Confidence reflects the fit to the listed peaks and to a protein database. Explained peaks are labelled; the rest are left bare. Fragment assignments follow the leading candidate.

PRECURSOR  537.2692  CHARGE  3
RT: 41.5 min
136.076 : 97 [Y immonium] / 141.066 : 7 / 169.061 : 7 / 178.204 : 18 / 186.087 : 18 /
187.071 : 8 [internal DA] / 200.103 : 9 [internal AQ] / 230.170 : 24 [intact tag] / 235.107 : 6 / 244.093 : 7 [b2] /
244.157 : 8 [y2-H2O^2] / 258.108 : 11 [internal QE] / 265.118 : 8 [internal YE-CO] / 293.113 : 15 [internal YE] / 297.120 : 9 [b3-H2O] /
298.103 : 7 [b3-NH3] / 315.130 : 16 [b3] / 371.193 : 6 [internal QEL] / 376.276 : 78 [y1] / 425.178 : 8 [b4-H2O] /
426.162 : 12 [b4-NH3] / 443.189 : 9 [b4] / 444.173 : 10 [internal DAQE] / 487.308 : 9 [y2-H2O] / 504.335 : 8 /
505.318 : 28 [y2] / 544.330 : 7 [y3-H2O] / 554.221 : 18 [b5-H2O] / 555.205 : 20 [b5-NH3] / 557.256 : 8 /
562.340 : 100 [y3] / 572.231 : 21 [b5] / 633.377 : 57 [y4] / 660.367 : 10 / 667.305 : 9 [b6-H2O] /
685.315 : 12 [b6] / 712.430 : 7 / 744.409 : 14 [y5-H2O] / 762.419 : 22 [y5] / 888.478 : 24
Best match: QDAQELYEAGEK[TMT6plex]
Assignment confidence: 99%
Molecular formula: C66[13C]4H109N16[15N]O26 | Backbone bonds with an ion: 10 of 11 | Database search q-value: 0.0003 | Source protein: Annexin A4 (Anxa4, P97429) | Observed mass: 1608.786 Da

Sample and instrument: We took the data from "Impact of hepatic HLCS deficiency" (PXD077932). Sample species: Mus musculus. Sample details: run type: fraction series; material: liver; genotype: Hlcs floxed; time: 24 h fasted; tmt mix: eGFP-injected control and iCre-injected Hlcs liver knockout; fraction: 19. Proteins were digested with trypsin. Mass spectrometer Orbitrap Fusion Lumos, fragmentation HCD.